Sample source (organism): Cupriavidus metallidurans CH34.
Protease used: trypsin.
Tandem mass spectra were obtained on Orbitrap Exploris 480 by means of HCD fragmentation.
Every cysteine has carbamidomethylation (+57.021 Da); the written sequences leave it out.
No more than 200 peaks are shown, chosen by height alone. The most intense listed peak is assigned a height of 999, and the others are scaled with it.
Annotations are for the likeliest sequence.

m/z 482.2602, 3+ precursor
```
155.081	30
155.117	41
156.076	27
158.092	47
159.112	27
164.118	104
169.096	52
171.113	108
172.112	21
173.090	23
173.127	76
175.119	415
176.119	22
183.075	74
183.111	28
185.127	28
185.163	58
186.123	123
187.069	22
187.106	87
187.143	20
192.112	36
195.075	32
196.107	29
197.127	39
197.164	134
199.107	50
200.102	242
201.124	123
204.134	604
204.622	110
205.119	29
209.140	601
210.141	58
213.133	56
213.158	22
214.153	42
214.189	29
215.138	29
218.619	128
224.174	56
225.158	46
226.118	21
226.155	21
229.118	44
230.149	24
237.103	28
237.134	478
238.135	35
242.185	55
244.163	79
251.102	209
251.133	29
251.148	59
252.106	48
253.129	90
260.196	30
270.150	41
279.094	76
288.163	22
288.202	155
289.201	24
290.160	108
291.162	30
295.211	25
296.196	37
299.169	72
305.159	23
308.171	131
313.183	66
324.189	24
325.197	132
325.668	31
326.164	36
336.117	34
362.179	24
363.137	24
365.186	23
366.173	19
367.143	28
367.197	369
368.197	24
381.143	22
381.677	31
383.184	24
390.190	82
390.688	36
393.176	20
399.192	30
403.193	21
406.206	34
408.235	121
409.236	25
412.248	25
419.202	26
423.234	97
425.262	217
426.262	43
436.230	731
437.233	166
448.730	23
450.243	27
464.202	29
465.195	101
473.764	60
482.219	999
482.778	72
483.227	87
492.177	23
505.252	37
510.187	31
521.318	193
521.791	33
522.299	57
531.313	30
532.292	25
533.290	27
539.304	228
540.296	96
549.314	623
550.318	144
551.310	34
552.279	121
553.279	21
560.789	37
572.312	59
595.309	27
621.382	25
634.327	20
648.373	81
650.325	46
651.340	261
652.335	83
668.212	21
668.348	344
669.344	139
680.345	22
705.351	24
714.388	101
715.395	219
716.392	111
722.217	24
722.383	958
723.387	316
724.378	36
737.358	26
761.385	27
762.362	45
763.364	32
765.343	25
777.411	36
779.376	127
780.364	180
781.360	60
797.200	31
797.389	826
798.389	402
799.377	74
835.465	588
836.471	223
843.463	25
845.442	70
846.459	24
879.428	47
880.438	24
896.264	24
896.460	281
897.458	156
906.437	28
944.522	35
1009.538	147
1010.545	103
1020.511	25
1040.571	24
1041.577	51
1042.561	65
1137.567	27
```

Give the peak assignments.
y6+ at 797.39, b4+ at 436.23, b5+ at 549.31, a2+ at 209.14, b2+ at 237.13, y1+ at 175.12, y6+ M+1 at 798.39, y5+ at 668.35, y7+ at 896.46, internal AQ at 200.10, y4+ at 539.30, y3+ at 425.26, a5+ at 521.32, y6-NH3+ at 780.36, b4+ M+1 at 437.23, y7+ M+1 at 897.46, y2+ at 288.20, y8+ at 1009.54, b5+ M+1 at 550.32, b3+ at 308.17, b4++ at 218.62, y6-H2O+ at 779.38, internal VE-CO at 201.12, y3-NH3+ at 408.24, y3-NH3++ at 204.62, b3-H2O+ at 290.16, internal VA at 171.11, y8+ M+1 at 1010.55, y6-H2O++ at 390.19, internal VAQ at 299.17, internal HL at 251.15, a2+ M+1 at 210.14, internal LV-CO at 185.16, y3++ at 213.13, y7-NH3+ at 879.43, y1-NH3+ at 158.09, internal VE at 229.12, y3+ M+1 at 426.26, y9-NH3++ at 560.79, y5-NH3++ at 326.16, b2+ M+1 at 238.14, y5-H2O++ at 325.67, b3-H2O+ M+1 at 291.16, b4-NH3+ at 419.20, b5-NH3+ at 532.29, b9+ at 1020.51, y3-NH3+ M+1 at 409.24, y7-NH3+ M+1 at 880.44, y7++ at 448.73, internal LV at 213.16

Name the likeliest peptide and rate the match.
HVAQLVEENHLR
Confidence in the match: 99%
Looks chimeric with: KLAVETFR (2+), giving b2+ at 242.19, y3+ at 423.23, y4+ at 552.28, y6+ at 722.38, y7+ at 835.47